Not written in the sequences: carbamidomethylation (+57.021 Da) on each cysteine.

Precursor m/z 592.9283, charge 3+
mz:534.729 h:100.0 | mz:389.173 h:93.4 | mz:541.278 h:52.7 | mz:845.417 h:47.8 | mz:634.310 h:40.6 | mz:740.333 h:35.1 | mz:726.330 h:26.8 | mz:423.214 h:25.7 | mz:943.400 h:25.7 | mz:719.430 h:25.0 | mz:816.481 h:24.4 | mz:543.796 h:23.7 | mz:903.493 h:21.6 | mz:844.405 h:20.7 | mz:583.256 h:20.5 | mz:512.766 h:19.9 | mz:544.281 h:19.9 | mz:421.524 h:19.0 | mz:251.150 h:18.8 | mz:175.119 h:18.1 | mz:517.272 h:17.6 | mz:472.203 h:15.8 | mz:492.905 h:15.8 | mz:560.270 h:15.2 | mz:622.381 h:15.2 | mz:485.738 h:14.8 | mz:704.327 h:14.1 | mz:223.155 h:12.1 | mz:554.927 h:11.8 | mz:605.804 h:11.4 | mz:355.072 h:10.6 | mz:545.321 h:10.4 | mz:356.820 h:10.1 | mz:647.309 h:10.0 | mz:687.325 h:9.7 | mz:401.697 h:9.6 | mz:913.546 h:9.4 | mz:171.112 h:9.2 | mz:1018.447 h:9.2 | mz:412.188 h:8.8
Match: GGLS[+79.9663]DGEGPPGGRGEAQR, 0.90
Modifications: phosphorylation on S4
Theoretical neutral mass: 1775.7588 Da
Bond coverage: 5 of 17
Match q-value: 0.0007
Protein match: Synaptic vesicle glycoprotein 2A (Sv2a, Q9JIS5)
Measured neutral mass: 1775.763 Da
Residues the ladder does not order: G1-D5, P9-Q17
Assignments:
  541.28 y11++
  634.31 y13++
  726.33 y15-H3PO4++
  512.77 y10++
  175.12 y1
  605.80 y12++
  412.19 b5-H3PO4

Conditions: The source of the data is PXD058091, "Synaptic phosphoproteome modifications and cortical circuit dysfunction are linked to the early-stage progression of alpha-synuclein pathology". This sample is of Mus musculus origin. Proteins were digested with trypsin. The fragmentation method was HCD, and the measurements were made on Orbitrap Fusion Lumos.